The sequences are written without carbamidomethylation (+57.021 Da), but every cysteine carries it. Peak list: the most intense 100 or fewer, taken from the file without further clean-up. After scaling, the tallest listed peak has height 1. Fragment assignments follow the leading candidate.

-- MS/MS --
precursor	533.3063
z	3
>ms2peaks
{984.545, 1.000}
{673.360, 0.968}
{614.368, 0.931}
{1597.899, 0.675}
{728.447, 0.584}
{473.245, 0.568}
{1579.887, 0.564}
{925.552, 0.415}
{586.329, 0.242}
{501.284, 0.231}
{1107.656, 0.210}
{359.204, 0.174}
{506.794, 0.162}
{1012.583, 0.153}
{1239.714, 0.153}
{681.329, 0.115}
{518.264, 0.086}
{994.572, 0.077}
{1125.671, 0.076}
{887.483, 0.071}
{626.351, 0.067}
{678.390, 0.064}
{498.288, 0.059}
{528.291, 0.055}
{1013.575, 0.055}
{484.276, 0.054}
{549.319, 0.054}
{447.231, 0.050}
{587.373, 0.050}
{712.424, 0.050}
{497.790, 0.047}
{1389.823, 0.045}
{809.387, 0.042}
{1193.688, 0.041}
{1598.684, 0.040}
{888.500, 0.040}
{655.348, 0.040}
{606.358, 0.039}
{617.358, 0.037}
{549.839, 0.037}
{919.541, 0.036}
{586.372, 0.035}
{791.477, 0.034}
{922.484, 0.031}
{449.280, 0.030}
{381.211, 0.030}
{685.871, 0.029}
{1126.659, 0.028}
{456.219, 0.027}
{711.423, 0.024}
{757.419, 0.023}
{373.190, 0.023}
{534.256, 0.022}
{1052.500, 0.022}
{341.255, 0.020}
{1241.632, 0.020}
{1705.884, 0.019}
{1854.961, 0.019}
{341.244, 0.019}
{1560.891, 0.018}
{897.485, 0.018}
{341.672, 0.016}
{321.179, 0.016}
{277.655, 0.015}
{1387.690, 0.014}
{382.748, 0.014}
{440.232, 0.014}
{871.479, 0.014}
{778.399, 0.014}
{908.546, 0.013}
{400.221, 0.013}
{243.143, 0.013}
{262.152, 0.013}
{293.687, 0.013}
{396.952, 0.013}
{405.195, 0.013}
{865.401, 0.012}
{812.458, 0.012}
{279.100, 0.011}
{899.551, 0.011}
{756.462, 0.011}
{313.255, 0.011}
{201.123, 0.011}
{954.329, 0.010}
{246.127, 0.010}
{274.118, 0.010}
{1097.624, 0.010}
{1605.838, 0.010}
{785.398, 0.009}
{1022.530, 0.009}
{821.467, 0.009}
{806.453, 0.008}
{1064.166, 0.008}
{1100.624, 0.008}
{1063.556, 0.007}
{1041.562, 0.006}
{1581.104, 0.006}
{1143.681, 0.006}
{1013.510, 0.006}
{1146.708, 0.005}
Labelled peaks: y2+ +SR at 262.15, y3+ +P at 359.20, y4+ +N at 473.25, y5+ +I at 586.33, y6+ +S at 673.36, y7+ +K[+86.0368] at 887.48, y8+ +P at 984.55, y9+ +I at 1097.62, y9++ at 549.32, y11++ +IC at 685.87, b3+ +KVI at 341.26, b4+ +C at 501.28, b5+ +I at 614.37, b6+ +P at 711.42, b7+ +K[+86.0368] at 925.55, b8+ +S at 1012.58, b8++ at 506.79, b9+ +I at 1125.67, b10+ +N at 1239.71, y4-NH3+ at 456.22, y6-H2O+ at 655.35, b8-H2O+ at 994.57, b8-H2O++ at 497.79, b8-NH3++ at 498.29, b9-H2O+ at 1107.66, a3+ at 313.26, a5+ at 586.37, precursor+ at 1597.90, SI internal at 201.12, VIC internal at 373.19, PK[+86.0368]SIN internal at 626.35
Peptide candidates:
1. KVICIPK[+86.0368]SINPSR: 90%
Modifications: hydroxyisobutyrylation on K7 | Molecular formula: C70H124N20O20S | Theoretical neutral mass: 1596.9021 Da | Backbone bonds with an ion: 10 of 12 | Protein: Aldo-keto reductase family 1 member A1 (Akr1a1, Q9JII6) | Observed mass: 1596.897 Da | Residues whose order the peaks leave open: K1-V2, S12-R13

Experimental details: Source organism: Mus musculus. Sample details: material: kidney. The peptides result from digestion with trypsin. The spectra were recorded on timsTOF Pro. Peaks come from MaxQuant's processed lists, in which most multiply charged fragments are given as 1+.